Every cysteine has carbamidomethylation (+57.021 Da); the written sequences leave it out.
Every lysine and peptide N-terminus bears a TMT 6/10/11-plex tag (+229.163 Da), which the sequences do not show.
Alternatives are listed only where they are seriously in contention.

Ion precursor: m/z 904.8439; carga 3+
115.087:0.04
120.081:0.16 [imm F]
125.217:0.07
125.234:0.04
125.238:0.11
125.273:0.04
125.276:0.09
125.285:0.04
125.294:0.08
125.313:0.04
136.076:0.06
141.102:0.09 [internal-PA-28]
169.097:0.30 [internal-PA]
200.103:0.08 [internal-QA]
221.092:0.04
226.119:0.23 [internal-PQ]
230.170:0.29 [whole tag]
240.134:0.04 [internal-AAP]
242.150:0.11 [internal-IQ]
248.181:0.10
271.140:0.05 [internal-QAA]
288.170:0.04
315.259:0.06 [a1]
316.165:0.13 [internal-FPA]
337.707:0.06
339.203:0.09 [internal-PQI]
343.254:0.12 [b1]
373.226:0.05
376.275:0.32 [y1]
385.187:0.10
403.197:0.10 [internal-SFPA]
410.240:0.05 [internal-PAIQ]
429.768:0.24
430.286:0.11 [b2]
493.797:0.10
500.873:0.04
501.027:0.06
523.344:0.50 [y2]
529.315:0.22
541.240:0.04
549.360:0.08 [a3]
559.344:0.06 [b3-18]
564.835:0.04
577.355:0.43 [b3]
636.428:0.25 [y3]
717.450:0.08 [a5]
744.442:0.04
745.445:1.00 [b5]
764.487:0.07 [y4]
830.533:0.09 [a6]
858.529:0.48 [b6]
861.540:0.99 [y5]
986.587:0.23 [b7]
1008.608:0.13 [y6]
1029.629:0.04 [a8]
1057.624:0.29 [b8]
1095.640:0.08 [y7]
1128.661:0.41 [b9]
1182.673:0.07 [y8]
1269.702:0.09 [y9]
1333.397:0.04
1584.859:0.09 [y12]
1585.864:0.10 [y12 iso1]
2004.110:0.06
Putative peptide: ISFPAIQAAPAFSSSFPQIFK
ID confidence: 99%
Molecular formula: C125[13C]8H200N26[15N]2O32
Calculated mass: 2711.5093 Da
Precursor error: +0.2 ppm
Share of listed intensity explained: 81%
Bonds covered: 17 of 20
Protein's organism: Gadus morhua
Neutral mass: 2711.510 Da

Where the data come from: The origin of the sample is Gadus morhua. Juvenile male Atlantic cod were injected with the Ppar agonists WY-14,643 or GW501516 at low and high dose, or with solvent control. Liver proteomics with TMT 10-plex labelling was used to study effects on lipid metabolism. Liver lysed in urea, trypsin digested, TMT 10-plex labelled, high-pH reversed-phase fractionated into 8 fractions, 2-hour nano-LC gradient, Q Exactive HF. Sample details: material: liver. enzyme=trypsin. Fragmentation by HCD.